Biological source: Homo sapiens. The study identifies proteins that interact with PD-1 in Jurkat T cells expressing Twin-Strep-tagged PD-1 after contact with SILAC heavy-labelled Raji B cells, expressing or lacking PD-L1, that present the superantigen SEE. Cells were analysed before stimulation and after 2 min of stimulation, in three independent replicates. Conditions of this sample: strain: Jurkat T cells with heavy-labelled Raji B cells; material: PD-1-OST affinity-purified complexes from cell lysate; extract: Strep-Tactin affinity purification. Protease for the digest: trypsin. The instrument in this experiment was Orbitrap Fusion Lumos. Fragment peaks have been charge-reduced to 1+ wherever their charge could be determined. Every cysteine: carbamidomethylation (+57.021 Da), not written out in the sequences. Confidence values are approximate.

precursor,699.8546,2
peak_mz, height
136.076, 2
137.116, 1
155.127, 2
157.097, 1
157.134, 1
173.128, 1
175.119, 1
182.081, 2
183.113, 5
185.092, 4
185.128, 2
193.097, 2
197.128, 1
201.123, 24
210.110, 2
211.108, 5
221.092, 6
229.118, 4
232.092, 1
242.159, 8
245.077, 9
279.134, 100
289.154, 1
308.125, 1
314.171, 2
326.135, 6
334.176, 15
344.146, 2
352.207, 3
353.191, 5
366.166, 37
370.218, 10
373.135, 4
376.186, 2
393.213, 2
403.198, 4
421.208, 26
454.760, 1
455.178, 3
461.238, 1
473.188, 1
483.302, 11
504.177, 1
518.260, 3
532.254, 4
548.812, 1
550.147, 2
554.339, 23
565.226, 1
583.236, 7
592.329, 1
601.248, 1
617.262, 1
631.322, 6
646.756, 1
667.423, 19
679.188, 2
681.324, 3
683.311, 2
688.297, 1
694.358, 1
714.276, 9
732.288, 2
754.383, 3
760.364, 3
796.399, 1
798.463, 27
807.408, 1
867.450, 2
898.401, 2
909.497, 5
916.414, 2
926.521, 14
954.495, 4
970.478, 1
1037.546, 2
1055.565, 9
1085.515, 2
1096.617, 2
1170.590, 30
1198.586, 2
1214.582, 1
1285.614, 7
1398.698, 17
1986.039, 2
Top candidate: EVDEQMLAIQSK(+8) 99%
Molecular formula: C52[13C]6H99N13[15N]2O22S | Matched intensity: 49% | Backbone bonds with an ion: 10 of 11 | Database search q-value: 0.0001 | Neutral mass: 1397.695 Da | Order not fixed by the main ion series: E1-V2
Annotated peaks: 155.127 y1, 242.159 y2, 370.218 y3, 483.302 y4, 554.339 y5, 667.423 y6, 798.463 y7, 926.521 y8, 1055.565 y9, 1170.590 y10, 229.118 b2, 344.146 b3, 473.188 b4, 601.248 b5, 732.288 b6, 916.414 b8, 137.116 y1-H2O, 352.207 y3-H2O, 353.191 y3-NH3, 909.497 y8-NH3, 454.760 y8-H2O++, 1037.546 y9-H2O, 211.108 b2-H2O, 326.135 b3-H2O, 455.178 b4-H2O, 583.236 b5-H2O, 714.276 b6-H2O, 898.401 b8-H2O, 201.123 a2, 1398.698 p, 157.134 int. LA-CO, 185.128 int. LA, 245.077 int. DE, 373.135 int. DEQ, 504.177 int. DEQM